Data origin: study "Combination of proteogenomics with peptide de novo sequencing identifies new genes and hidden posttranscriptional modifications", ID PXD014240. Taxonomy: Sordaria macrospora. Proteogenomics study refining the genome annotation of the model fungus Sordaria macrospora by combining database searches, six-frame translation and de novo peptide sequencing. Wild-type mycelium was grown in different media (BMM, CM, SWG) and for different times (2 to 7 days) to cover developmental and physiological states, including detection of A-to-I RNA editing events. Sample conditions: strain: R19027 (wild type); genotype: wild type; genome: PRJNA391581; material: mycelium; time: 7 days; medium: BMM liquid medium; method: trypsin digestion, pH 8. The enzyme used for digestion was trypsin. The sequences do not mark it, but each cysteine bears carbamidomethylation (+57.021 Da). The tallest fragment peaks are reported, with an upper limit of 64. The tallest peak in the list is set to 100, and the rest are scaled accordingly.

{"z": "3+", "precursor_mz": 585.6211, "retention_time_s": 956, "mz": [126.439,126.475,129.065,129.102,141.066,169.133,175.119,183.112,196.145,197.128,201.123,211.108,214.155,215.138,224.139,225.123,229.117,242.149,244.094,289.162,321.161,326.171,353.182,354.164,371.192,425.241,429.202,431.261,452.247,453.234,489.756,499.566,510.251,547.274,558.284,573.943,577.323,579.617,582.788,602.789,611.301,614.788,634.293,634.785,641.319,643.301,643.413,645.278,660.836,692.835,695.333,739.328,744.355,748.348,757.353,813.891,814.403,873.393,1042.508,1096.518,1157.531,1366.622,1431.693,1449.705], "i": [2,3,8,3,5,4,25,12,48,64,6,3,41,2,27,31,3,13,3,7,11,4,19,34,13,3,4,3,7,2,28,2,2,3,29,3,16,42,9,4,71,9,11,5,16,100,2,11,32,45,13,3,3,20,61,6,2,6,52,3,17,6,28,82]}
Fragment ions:
175.12: y1 +R
641.32: y4 +YM[Oxidation]R
321.16: y4 2+
1042.51: y8
1157.53: y9 +D
614.79: y10 2+ +A
643.30: y11 2+ +G
692.84: y12 2+ +V
757.35: y13 2+ +E
813.89: y14 2+ +L
242.15: b2 +QL
371.19: b3 +E
577.32: y4-CH4SO
289.16: y4-CH4SO 2+
739.33: y5-NH3
582.79: y10-CH4SO 2+
611.30: y11-CH4SO 2+
634.29: y11-H2O 2+
634.79: y11-NH3 2+
660.84: y12-CH4SO 2+
1449.71: y13-CH4SO
748.35: y13-H2O 2+
224.14: b2-H2O
225.12: b2-NH3
353.18: b3-H2O
354.16: b3-NH3
452.25: b4-H2O
453.23: b4-NH3
510.25: b5-NH3
695.33: b7-H2O
1096.52: b11-H2O
214.16: a2
579.62: precursor-H2O 3+
129.07: internal GA
201.12: internal EV-CO
211.11: internal EV-H2O
229.12: internal EV
244.09: internal GAD
Proposed sequence: QLEVGADASKDYM[Oxidation]RR [0.99]
Theoretical neutral mass: 1753.8417 Da | Bonds covered: 9 of 14 | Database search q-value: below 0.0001 | Organism: Sordaria macrospora | Precursor neutral mass: 1753.841 Da | Residues whose order the peaks leave open: A8-D11, Y12-R14